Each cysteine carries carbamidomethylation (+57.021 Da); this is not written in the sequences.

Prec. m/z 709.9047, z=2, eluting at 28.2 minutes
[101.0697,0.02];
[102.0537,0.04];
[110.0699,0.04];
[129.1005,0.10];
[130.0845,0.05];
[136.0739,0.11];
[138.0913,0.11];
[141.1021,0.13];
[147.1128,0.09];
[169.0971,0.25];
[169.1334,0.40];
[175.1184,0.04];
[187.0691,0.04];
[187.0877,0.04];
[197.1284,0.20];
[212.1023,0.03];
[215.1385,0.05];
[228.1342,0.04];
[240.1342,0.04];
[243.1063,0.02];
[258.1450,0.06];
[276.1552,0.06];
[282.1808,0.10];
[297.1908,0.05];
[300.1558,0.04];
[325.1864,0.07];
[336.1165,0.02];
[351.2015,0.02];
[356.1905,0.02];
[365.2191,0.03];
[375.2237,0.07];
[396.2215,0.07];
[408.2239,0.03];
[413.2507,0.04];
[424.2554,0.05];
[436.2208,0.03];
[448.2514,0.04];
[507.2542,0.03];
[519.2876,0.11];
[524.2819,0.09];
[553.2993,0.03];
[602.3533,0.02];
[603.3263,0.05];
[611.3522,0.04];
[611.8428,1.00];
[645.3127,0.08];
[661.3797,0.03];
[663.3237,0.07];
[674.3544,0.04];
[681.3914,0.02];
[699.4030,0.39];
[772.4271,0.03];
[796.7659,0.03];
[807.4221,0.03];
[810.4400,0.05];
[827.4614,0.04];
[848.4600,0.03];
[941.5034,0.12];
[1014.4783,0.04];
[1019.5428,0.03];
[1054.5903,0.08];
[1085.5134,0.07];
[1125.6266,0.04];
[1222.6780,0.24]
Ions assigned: 147.11 (y1), 276.16 (y2), 375.22 (y3), 602.35 (y6), 699.40 (y7), 827.46 (y8), 941.50 (y9), 1054.59 (y10), 1125.63 (y11), 1222.68 (y12), 611.84 (y12 2+), 661.38 (y13 2+), 197.13 (b2), 365.22 (b4), 129.10 (y1-H2O), 130.08 (y1-NH3), 258.15 (y2-H2O), 681.39 (y7-H2O), 810.44 (y8-NH3), 519.29 (y10-NH3 2+), 603.33 (y12-NH3 2+), 169.13 (a2), 141.10 (internal PA-CO), 169.10 (internal PA), 212.10 (internal PGG), 228.13 (internal LN), 243.11 (internal NQ), 282.18 (internal PAL), 325.19 (internal PGGI), 356.19 (internal LNQ), 396.22 (internal PALN), 424.26 (internal PGGIV), 524.28 (internal PALNQ), 553.30 (internal PGGIVE), 101.07 (imm Q), 102.05 (imm E)
Best candidate: PVPALNQPGGIVEK, probability 0.99
Modifications: none; Share of listed intensity explained: 77%; Cleavages seen: 11 of 13; Precursor neutral mass: 1417.795 Da; Residues whose order the peaks leave open: G9-I11

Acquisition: Conditions of this sample: method: data-dependent acquisition. Cleaved with trypsin. Acquired with HCD fragmentation.